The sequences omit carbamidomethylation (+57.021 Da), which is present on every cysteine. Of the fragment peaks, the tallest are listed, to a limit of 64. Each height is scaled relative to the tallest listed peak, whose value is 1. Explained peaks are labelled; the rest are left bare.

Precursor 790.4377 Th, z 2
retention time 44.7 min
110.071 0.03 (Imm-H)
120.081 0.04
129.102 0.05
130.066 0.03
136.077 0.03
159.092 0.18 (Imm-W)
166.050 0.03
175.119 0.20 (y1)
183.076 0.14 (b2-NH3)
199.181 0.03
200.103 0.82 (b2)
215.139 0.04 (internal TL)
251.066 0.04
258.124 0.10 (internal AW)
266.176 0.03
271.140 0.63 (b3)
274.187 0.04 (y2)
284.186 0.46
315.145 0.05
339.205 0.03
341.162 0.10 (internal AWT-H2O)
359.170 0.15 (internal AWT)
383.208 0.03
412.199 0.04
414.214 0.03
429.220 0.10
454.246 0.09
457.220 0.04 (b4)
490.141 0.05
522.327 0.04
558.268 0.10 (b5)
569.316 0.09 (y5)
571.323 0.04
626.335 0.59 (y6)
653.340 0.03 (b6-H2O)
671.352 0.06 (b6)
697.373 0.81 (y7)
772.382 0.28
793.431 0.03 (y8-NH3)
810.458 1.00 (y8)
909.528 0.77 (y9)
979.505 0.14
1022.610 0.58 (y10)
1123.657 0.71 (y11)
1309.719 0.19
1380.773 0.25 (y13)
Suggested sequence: AQAWTLVLAGGTHVR [0.99]
Elemental formula: C71H114N22O19; Precursor error: -1.4 ppm; Matched intensity: 80%; Cleavages seen: 11 of 14; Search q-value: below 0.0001; Measured neutral mass: 1578.861 Da; Residues whose order the peaks leave open: A1-Q2, G11-H13

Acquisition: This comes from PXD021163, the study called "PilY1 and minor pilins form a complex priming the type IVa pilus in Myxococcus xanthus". Sample origin: Myxococcus xanthus DK 1622. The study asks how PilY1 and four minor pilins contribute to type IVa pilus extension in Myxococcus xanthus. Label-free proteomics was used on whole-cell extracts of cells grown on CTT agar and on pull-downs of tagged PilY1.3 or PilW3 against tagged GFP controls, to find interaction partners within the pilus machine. The sample: strain: DK1622 derivative. The peptides result from digestion with trypsin. The measurements were made on Q Exactive.